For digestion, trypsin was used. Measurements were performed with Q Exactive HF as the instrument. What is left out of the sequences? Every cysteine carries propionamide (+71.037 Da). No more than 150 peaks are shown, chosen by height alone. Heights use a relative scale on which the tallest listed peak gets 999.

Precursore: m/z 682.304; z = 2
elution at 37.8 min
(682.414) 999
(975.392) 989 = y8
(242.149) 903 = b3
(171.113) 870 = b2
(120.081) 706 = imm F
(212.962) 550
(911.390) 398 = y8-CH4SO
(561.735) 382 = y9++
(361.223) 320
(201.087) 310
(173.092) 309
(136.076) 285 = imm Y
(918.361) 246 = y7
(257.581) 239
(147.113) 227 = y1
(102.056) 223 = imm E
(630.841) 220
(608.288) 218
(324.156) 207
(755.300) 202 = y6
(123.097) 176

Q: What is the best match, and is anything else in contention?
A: IGAFGYM[Oxidation]ECSAK
Probability: 99%
Not ruled out: nothing close